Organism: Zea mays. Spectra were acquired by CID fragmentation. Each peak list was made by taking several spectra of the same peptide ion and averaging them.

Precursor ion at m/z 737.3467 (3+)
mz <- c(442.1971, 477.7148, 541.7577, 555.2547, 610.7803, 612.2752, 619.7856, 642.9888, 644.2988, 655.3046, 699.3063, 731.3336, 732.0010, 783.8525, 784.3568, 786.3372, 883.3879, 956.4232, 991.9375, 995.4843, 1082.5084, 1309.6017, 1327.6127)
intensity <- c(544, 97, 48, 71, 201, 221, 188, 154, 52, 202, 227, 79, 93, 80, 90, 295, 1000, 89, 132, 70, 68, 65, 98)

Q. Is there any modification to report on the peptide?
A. No modifications to list.

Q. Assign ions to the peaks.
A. 442.1971 = y9++ | 477.7148 = y10++ | 541.7577 = b11++ | 555.2547 = y5 | 612.2752 = y6 | 619.7856 = b13-H2O++ | 644.2988 = b7 | 655.3046 = b14-H2O++ | 699.3063 = y7 | 731.3336 = precursor-H2O+++ | 783.8525 = y16++ | 784.3568 = y16++ isotope | 786.3372 = y8 | 883.3879 = y9 | 956.4232 = y19++ | 991.9375 = y20++ | 995.4843 = b10 | 1082.5084 = b11 | 1309.6017 = b14-H2O | 1327.6127 = b14

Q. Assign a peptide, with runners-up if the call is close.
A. AGVADMVHTLSSSAPSSGGGHER
Conf.: 99%

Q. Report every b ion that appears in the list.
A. b7, b10, b11 and b14.